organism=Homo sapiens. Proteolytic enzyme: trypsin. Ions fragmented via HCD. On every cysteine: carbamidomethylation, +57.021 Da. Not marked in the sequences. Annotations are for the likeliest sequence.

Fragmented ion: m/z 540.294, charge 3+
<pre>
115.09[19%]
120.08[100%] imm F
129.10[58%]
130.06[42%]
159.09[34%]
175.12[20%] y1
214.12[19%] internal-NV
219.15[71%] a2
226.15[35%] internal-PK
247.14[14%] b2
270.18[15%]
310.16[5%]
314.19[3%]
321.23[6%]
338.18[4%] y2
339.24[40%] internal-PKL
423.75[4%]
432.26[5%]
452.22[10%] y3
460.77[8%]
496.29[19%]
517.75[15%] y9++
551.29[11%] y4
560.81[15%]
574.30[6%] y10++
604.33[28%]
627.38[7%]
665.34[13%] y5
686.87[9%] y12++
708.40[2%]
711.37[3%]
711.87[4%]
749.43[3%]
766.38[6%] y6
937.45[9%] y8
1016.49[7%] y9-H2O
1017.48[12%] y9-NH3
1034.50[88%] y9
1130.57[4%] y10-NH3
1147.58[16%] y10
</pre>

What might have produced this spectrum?
1. FVPKLPGNTNVNYR - confident, 99%

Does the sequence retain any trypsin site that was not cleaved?
The chain stayed uncut after K4, which makes 1.

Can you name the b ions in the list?
b2.

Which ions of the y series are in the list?
y1, y2, y3, y4, y5, y6, y8, y9, y10 and y12.